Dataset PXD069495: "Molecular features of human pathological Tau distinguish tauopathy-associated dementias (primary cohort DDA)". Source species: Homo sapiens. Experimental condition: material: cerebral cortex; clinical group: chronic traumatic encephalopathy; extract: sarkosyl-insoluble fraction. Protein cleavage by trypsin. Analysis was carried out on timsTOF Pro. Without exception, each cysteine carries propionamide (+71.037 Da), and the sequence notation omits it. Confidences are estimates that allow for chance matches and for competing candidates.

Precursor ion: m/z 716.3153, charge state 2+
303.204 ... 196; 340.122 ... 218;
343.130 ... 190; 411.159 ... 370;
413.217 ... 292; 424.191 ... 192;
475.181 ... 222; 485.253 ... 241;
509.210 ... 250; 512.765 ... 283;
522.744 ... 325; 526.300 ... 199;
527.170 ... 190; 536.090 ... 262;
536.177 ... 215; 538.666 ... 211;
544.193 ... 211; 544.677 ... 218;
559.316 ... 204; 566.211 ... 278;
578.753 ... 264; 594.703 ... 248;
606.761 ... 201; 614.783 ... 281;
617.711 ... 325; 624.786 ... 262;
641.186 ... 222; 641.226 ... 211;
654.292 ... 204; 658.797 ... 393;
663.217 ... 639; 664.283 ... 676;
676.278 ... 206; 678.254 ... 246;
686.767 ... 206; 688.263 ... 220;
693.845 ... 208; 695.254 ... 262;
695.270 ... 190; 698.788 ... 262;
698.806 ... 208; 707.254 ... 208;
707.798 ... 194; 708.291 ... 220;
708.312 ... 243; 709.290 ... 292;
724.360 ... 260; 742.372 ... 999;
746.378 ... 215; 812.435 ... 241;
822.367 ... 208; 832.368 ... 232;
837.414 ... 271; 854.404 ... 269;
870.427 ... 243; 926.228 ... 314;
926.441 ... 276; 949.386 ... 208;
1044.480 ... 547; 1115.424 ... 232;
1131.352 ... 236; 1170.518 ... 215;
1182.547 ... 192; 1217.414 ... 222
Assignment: DANSCQSELHEK
Posterior probability: 99%
Formula: C56H90N18O24S; Monoisotopic mass: 1430.6096 Da; Precursor error: +4.5 ppm; Share of listed intensity explained: 21%; Bonds covered: 6 of 11; Source protein: Serine/threonine-protein kinase MARK2 (MARK2, Q7KZI7); Observed mass: 1430.616 Da; Residues the ladder does not order: A2-S4, S7-E8, H10-K12
Peak labels: 413.217 is y3; 522.744 is y8++; 526.300 is y4; 544.193 is b5-H2O; 658.797 is y11++; 707.798 is p-NH3++; 724.360 is y6-H2O; 742.372 is y6; 870.427 is y7; 1044.480 is y8